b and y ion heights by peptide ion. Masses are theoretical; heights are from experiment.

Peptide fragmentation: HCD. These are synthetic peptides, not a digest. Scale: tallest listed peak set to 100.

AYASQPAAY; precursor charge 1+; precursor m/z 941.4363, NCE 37
182.081:24 [y_1]  235.108:100 [b_2]  253.118:22 [y_2]  306.145:33 [b_3]  324.155:6 [y_3]  393.177:7 [b_4]  421.208:24 [y_4]

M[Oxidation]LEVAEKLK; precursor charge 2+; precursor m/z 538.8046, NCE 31
147.113:18 [y_1]  260.197:11 [y_2]  261.127:54 [b_2]  388.292:14 [y_3]  390.169:41 [b_3]  408.745:3 [y_7²⁺]  465.287:3 [y_8²⁺]  489.238:7 [b_4]  517.334:13 [y_4]  560.275:3 [b_5]
588.372:51 [y_5]  687.440:69 [y_6]  689.317:3 [b_6]  816.483:100 [y_7]  929.567:21 [y_8]

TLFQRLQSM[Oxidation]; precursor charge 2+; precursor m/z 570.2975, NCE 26
166.053:18 [y_1]  215.139:50 [b_2]  253.085:43 [y_2]  362.207:6 [b_3]  381.144:5 [y_3]  463.232:47 [y_7²⁺]  487.775:2 [b_8²⁺]  490.266:1 [b_4]  494.228:4 [y_4]  519.774:6 [y_8²⁺]
646.367:8 [b_5]  650.329:17 [y_5]  759.451:12 [b_6]  778.388:30 [y_6]  887.510:43 [b_7]  925.456:100 [y_7]  974.542:12 [b_8]  1038.540:2 [y_8]

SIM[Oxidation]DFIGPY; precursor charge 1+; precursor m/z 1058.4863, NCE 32
201.123:13 [b_2]  279.134:44 [y_2]  336.155:32 [y_3]  348.159:25 [b_3]  449.239:8 [y_4]  463.186:100 [b_4]  610.254:65 [b_5]  723.338:10 [b_6]  780.360:4 [b_7]

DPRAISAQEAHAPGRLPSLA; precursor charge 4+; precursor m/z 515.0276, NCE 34
203.139:36 [y_2]  213.087:4 [b_2]  220.616:12 [b_4²⁺]  277.158:4 [b_5²⁺]  290.171:4 [y_3]  320.674:24 [b_6²⁺]  356.193:12 [b_7²⁺]  369.188:20 [b_3]  387.224:16 [y_4]  405.745:12 [y_8²⁺]
420.222:4 [b_8²⁺]  440.225:84 [b_4]  484.743:8 [b_9²⁺]  509.793:28 [y_10²⁺]  545.312:20 [y_11²⁺]  553.309:40 [b_5]  588.791:16 [b_11²⁺]  589.980:4 [b_17³⁺]  609.833:24 [y_12²⁺]  640.341:24 [b_6]
648.025:8 [y_19³⁺]  656.685:12 [b_19³⁺]  673.862:32 [y_13²⁺]  709.381:28 [y_14²⁺]  711.378:12 [b_7]  713.430:4 [y_7]  752.897:48 [y_15²⁺]  810.483:100 [y_8]  881.520:32 [y_9]  927.982:4 [b_18²⁺]
1018.579:12 [y_10]  1039.517:4 [b_10]

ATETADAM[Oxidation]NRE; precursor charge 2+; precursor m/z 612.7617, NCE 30
148.060:8 [y_1]  173.092:40 [b_2]  302.135:16 [b_3]  304.162:5 [y_2]  403.182:14 [b_4]  411.674:6 [y_7²⁺]  418.204:20 [y_3]  462.198:9 [y_8²⁺]  474.219:6 [b_5]  526.719:6 [y_9²⁺]
565.240:26 [y_4]  577.243:4 [y_10²⁺]  636.277:49 [y_5]  751.304:90 [y_6]  822.341:79 [y_7]  923.389:100 [y_8]  1052.431:34 [y_9]

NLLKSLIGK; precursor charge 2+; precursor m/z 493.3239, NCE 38
147.113:37 [y_1]  204.134:100 [y_2]  228.134:66 [b_2]  317.218:40 [y_3]  323.218:8 [y_6²⁺]  341.218:28 [b_3]  379.760:9 [y_7²⁺]  430.302:19 [y_4]  436.302:9 [y_8²⁺]  469.313:3 [b_4]
517.334:65 [y_5]  556.345:10 [b_5]  645.429:64 [y_6]  669.429:9 [b_6]  758.513:71 [y_7]  782.513:3 [b_7]  871.598:4 [y_8]

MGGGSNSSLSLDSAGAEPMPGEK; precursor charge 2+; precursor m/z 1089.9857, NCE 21
430.230:100 [y_4]  658.323:100 [y_6]  787.365:29 [y_7]  791.335:14 [b_9]  915.424:43 [y_9]  995.955:14 [y_21²⁺]  1073.493:43 [y_11]  1106.478:29 [b_12]  1188.520:43 [y_12]  1264.547:14 [b_14]
1301.604:29 [y_13]  1388.636:71 [y_14]  1521.649:43 [b_17]  1749.742:29 [b_19]

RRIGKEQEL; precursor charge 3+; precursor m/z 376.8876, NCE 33
132.102:61 [y_1]  157.108:8 [b_2²⁺]  242.161:8 [b_4²⁺]  306.209:34 [b_5²⁺]  370.730:60 [b_6²⁺]  434.759:100 [b_7²⁺]  483.315:14 [b_4]  499.281:54 [b_8²⁺]

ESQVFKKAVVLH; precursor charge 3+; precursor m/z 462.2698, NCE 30
156.077:100 [y_1]  217.082:4 [b_2]  234.152:2 [y_4²⁺]  269.161:26 [y_2]  269.671:2 [y_5²⁺]  333.719:10 [y_6²⁺]  345.140:2 [b_3]  368.229:21 [y_3]  397.766:18 [y_7²⁺]  444.209:1 [b_4]
467.298:21 [y_4]  471.300:50 [y_8²⁺]  520.834:32 [y_9²⁺]  538.335:27 [y_5]  584.864:10 [y_10²⁺]  615.366:4 [b_11²⁺]  628.380:15 [y_11²⁺]  666.430:17 [y_6]  794.525:4 [y_7]  941.593:2 [y_8]

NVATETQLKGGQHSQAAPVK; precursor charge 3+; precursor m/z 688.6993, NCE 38
147.113:40 [y_1]  214.119:82 [b_2]  246.181:12 [y_2]  285.156:25 [b_3]  343.234:100 [y_3]  386.203:1 [b_4]  414.271:24 [y_4]  419.233:4 [y_8²⁺]  485.308:11 [y_5]  540.283:7 [y_11²⁺]
604.331:17 [y_12²⁺]  613.367:6 [y_6]  660.873:9 [y_13²⁺]  700.399:21 [y_7]  726.365:1 [b_14²⁺]  775.426:14 [y_15²⁺]  837.458:15 [y_8]  839.947:3 [y_16²⁺]  890.471:9 [y_17²⁺]  925.990:15 [y_18²⁺]
965.516:2 [y_9]  1022.538:7 [y_10]  1079.559:39 [y_11]  1207.654:27 [y_12]  1320.738:8 [y_13]

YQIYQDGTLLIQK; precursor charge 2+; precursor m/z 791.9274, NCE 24
147.113:4 [y_1]  275.171:12 [y_2]  292.129:100 [b_2]  388.255:12 [y_3]  405.213:34 [b_3]  501.340:9 [y_4]  508.293:1 [y_9²⁺]  568.277:6 [b_4]  589.824:2 [y_10²⁺]  614.424:4 [y_5]
646.366:3 [y_11²⁺]  696.335:3 [b_5]  710.396:3 [y_12²⁺]  715.471:2 [y_6]  772.493:13 [y_7]  811.362:2 [b_6]  887.520:20 [y_8]  1015.578:22 [y_9]  1082.515:3 [b_9]  1178.642:57 [y_10]
1195.599:4 [b_10]  1291.726:49 [y_11]  1308.683:2 [b_11]

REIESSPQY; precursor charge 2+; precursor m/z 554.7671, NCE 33
182.081:18 [y_1]  264.642:1 [b_4²⁺]  286.151:2 [b_2]  310.140:3 [y_2]  399.235:5 [b_3]  407.193:15 [y_3]  528.278:12 [b_4]  615.310:11 [b_5]  702.342:100 [b_6]  799.394:2 [b_7]
927.453:26 [b_8]

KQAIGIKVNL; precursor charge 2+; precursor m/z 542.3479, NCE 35
132.102:17 [y_1]  246.145:78 [y_2]  257.161:48 [b_2]  328.198:35 [b_3]  345.213:13 [y_3]  419.779:22 [b_8²⁺]  441.282:39 [b_4]  473.308:100 [y_4]  476.801:17 [b_9²⁺]  498.303:26 [b_5]
586.392:13 [y_5]  611.388:91 [b_6]  643.414:78 [y_6]  739.482:48 [b_7]  756.498:35 [y_7]  827.535:78 [y_8]  838.551:35 [b_8]  955.594:30 [y_9]